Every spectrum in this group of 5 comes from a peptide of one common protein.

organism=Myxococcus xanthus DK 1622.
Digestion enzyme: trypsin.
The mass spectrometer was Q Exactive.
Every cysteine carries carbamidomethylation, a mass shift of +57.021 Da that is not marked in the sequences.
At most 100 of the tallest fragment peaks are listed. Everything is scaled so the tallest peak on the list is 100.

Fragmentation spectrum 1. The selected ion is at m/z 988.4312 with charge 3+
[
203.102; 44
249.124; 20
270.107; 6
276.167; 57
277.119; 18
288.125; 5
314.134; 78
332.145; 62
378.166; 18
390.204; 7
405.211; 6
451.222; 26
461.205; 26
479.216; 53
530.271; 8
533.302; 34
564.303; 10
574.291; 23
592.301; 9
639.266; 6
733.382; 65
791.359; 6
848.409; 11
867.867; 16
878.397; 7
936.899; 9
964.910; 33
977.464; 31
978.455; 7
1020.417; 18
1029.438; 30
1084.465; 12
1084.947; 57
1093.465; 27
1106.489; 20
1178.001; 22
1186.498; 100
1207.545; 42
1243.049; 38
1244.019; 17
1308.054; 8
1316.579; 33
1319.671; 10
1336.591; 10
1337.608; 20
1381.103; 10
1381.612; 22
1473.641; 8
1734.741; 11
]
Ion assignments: 276.167 is y2 +TR, 405.211 is y3 +E, 533.302 is y4 +K, 733.382 is y6 +AE, 848.409 is y7 +D, 977.464 is y8 +E, 1106.489 is y9 +E, 1207.545 is y10 +T, 1336.591 is y11 +E, 1473.641 is y12 +H, 1734.741 is y14 +TC, 867.867 is y14²⁺, 964.910 is y16²⁺ +GH, 1029.438 is y17²⁺ +E, 1093.465 is y18²⁺ +Q, 1186.498 is y19²⁺ +W, 1243.049 is y20²⁺ +L, 1316.579 is y21²⁺ +F, 1381.103 is y22²⁺ +E, 203.102 is b2 +TT, 332.145 is b3 +E, 479.216 is b4 +F, 592.301 is b5 +L, 1020.417 is y17-H2O²⁺, 1084.465 is y18-H2O²⁺, 1084.947 is y18-NH3²⁺, 1178.001 is y19-NH3²⁺, 1308.054 is y21-NH3²⁺, 314.134 is b3-H2O, 461.205 is b4-H2O, 574.291 is b5-H2O, 451.222 is a4, 564.303 is a5, 249.124 is int EF-CO, 277.119 is int EF, 378.166 is int TEF, 390.204 is int EFL, 1381.612 is y22²⁺ M+1
Putative peptide: TTEFLWQEGHTCHETEEDAEKETR
Conf.: confident

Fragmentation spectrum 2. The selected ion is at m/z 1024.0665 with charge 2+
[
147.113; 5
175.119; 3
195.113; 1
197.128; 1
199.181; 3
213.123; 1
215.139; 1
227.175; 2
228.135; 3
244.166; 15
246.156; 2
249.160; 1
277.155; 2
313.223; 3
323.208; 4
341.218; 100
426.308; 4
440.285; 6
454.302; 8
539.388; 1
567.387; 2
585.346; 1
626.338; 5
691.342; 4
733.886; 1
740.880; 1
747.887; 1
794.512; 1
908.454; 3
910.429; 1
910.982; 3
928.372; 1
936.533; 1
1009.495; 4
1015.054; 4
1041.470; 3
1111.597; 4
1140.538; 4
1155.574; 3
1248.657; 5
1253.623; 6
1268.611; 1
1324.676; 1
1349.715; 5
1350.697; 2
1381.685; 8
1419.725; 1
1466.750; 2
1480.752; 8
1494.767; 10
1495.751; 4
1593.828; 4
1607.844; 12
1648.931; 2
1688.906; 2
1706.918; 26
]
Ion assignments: 147.113 is y1 +K, 244.166 is y2 +P, 440.285 is y4 +VP, 794.512 is y8, 1111.597 is y11 +SDD, 1248.657 is y12 +H, 1349.715 is y13 +T, 1480.752 is y14 +M, 740.880 is y14²⁺, 1593.828 is y15 +I, 910.982 is y18²⁺ +GGL, 227.175 is b2 +LI, 341.218 is b4 +GG, 454.302 is b5 +L, 567.387 is b6 +I, 936.533 is b9 +MTH, 1253.623 is b12 +SDD, 1381.685 is b14 +AG, 691.342 is b14²⁺, 1494.767 is b15 +L, 747.887 is b15²⁺, 1607.844 is b16 +I, 1706.918 is b17 +V, 323.208 is b4-H2O, 1688.906 is b17-H2O, 199.181 is a2, 313.223 is a4, 426.308 is a5, 539.388 is a6, 1015.054 is p-H2O²⁺, 195.113 is int PP, 197.128 is int VP, 228.135 is int IGG
Putative peptide: LIGGLIMTHSDDAGLIVPPK
Conf.: confident

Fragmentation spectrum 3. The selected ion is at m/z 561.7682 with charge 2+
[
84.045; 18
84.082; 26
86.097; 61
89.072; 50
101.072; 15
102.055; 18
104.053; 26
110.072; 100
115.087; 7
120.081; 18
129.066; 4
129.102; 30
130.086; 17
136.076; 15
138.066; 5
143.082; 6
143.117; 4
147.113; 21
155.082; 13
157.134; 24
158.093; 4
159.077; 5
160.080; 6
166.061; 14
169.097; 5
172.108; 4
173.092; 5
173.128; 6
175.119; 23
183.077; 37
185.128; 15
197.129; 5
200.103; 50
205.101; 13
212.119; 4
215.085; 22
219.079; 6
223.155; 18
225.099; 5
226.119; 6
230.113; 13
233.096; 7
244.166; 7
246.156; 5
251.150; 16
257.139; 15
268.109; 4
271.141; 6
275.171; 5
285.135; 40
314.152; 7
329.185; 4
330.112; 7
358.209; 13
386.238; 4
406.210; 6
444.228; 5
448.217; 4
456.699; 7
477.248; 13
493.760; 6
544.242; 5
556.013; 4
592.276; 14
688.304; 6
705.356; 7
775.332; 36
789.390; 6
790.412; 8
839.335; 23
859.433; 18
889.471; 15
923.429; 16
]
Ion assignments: 147.113 is y1 +K, 275.171 is y2 +Q, 406.210 is y3 +M, 477.248 is y4 +A, 592.276 is y5 +D, 705.356 is y6 +L, 923.429 is y8 +AM[Oxidation], 200.103 is b2 +AQ, 271.141 is b3 +A, 129.102 is y1-H2O, 130.086 is y1-NH3, 859.433 is y8-CH4SO, 183.077 is b2-NH3, 172.108 is a2, 84.045 is imm Q-NH3, 84.082 is imm K-NH3, 86.097 is imm L/I, 101.072 is imm Q, 104.053 is imm M
Putative peptide: AQAM[Oxidation]LDAMQK
Conf.: confident

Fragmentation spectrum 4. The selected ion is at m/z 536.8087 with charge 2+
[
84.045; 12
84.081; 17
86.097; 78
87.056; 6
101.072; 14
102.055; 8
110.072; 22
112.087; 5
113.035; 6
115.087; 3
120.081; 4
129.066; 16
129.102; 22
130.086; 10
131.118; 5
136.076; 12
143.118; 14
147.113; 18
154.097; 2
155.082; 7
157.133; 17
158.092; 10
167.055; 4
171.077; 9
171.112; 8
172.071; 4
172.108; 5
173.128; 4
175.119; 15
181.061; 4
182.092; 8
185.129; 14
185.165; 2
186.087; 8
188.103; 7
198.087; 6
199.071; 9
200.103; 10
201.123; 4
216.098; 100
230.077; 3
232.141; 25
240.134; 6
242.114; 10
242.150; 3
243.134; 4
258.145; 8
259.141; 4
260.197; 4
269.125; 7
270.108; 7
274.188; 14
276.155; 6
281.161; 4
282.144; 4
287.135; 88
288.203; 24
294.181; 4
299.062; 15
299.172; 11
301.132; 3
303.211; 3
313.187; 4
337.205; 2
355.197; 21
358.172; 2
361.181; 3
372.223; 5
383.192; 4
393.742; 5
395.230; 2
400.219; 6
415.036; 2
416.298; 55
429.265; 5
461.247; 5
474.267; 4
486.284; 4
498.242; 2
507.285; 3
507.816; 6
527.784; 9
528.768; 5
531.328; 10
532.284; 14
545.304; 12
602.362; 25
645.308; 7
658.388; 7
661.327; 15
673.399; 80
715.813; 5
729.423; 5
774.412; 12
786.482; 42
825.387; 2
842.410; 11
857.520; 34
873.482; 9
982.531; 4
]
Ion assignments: 147.113 is y1 +K, 303.211 is y2 +R, 416.298 is y3 +L, 531.328 is y4 +D, 602.362 is y5 +A, 673.399 is y6 +A, 337.205 is y6²⁺, 786.482 is y7 +L, 393.742 is y7²⁺, 857.520 is y8 +A, 429.265 is y8²⁺, 486.284 is y9²⁺ +N, 216.098 is b2 +TN, 287.135 is b3 +A, 400.219 is b4 +L, 129.102 is y1-H2O, 130.086 is y1-NH3, 198.087 is b2-H2O, 199.071 is b2-NH3, 269.125 is b3-H2O, 270.108 is b3-NH3, 383.192 is b4-NH3, 188.103 is a2, 259.141 is a3, 372.223 is a4, 157.133 is int AL-CO, 158.092 is int NA-CO, 185.129 is int AL, 186.087 is int NA, 299.172 is int NAL, 84.081 is imm K-NH3, 86.097 is imm L/I, 87.056 is imm N, 112.087 is imm R-NH3
Putative peptide: TNALAADLRK
Conf.: confident

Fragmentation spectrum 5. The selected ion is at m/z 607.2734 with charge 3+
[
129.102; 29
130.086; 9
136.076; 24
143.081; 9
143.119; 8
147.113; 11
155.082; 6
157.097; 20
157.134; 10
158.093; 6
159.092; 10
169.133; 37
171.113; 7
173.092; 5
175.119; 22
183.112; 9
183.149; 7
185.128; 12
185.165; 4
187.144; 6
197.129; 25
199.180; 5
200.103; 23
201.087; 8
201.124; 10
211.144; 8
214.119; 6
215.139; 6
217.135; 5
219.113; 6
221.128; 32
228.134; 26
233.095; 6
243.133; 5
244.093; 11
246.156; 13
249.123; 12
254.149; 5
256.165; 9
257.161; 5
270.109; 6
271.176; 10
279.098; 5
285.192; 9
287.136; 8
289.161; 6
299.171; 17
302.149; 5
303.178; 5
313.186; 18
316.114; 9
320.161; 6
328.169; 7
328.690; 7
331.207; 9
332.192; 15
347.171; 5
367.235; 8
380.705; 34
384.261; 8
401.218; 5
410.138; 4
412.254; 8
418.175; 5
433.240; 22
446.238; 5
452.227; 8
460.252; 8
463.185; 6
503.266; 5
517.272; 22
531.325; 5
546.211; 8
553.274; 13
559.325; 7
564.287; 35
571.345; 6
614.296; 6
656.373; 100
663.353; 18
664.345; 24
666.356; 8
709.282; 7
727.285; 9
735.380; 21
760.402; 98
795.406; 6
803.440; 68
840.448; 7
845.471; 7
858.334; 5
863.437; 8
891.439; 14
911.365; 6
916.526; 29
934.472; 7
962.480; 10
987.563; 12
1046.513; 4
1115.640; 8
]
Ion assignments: 147.113 is y1 +K, 332.192 is y3 +GQ, 433.240 is y4 +T, 564.287 is y5 +M, 663.353 is y6 +V, 760.402 is y7 +P, 380.705 is y7²⁺, 891.439 is y8 +M, 962.480 is y9 +A, 249.123 is b2 +TF, 320.161 is b3 +A, 727.285 is b6 +EDY, 858.334 is b7 +M, 129.102 is y1-H2O, 130.086 is y1-NH3, 257.161 is y2-H2O, 302.149 is b3-H2O, 709.282 is b6-H2O, 911.365 is b8-H2O, 221.128 is a2, 287.136 is int TGQ, 316.114 is int AED, 328.169 is int MPV, 410.138 is int DYM, 418.175 is int MTGQ, 463.185 is int FAED, 614.296 is int PVMTGQ, 136.076 is imm Y
Putative peptide: TFAEDYMAMPVMTGQK
Conf.: confident

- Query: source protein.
  Proline--tRNA ligase (proS, Q1CXV1).

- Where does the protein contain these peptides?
  TTEFLWQEGHTCHETEEDAEKETR (157-180), TFAEDYMAMPVMTGQK (188-203), LIGGLIMTHSDDAGLIVPPK (269-288), TNALAADLRK (315-324), AQAMLDAMQK (389-398).

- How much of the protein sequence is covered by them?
  Of 483 residues, they cover 80 (17%).